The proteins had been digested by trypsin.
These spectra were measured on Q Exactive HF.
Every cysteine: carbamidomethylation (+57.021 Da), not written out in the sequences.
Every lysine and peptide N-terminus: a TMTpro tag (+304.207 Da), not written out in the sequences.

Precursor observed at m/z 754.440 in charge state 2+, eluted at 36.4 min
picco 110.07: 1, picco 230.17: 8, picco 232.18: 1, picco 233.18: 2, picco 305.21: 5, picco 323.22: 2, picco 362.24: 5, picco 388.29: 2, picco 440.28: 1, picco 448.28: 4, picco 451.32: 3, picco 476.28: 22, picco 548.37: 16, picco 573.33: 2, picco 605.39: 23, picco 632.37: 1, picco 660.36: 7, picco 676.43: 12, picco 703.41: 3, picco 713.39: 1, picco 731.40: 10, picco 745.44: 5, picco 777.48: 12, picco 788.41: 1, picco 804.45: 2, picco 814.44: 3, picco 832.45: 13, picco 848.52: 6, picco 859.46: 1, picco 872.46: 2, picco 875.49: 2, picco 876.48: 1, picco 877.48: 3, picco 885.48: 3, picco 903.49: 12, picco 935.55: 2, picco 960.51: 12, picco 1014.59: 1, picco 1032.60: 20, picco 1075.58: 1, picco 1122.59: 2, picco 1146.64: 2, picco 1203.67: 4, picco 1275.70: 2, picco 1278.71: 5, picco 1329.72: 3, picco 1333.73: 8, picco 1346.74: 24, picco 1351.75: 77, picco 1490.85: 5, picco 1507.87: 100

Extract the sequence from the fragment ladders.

The precursor sits at m/z 754.440 with charge 2+, so the neutral mass is 1506.865 Da.

y series read C-terminus first; origin at water plus a proton (19.018):
y1 451.32: +432.30 = K(+304.21)
y2 548.37: +97.05 = P
y3 605.39: +57.02 = G
y4 676.43: +71.04 = A
y5 777.48: +101.05 = T
y6 848.52: +71.04 = A
y7 935.55: +87.03 = S
y8 1032.60: +97.05 = P
y9 1146.64: +114.04 = N
From the last y ion up to MH+: 361.23 = G with the terminal +304.21

For the b series, read from the N-terminus and start from a proton (1.007):
b1 362.24: +361.23 = G with the terminal +304.21
b2 476.28: +114.04 = N
b3 573.33: +97.05 = P
b4 660.36: +87.03 = S
b5 731.40: +71.04 = A
b6 832.45: +101.05 = T
b7 903.49: +71.04 = A
b8 960.51: +57.02 = G
Last b ion to whole peptide (MH+, less water): 529.35 = possibly K(+304.21) + P

Sequence matched: GNPSATAGPK (theoretical mass 1506.865 Da).

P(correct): 99%
Labelled peaks:
* 305.21 = tag ion
* 362.24 = b1
* 448.28 = a2
* 451.32 = y1
* 476.28 = b2
* 548.37 = y2
* 573.33 = b3
* 605.39 = y3
* 632.37 = a4
* 660.36 = b4
* 676.43 = y4
* 703.41 = a5
* 713.39 = b5-H2O
* 731.40 = b5
* 745.44 = precursor-H2O^2+
* 777.48 = y5
* 804.45 = a6
* 814.44 = b6-H2O
* 832.45 = b6
* 848.52 = y6
* 875.49 = a7
* 885.48 = b7-H2O
* 903.49 = b7
* 935.55 = y7
* 960.51 = b8
* 1014.59 = y8-H2O
* 1032.60 = y8
* 1146.64 = y9
* 1507.87 = precursor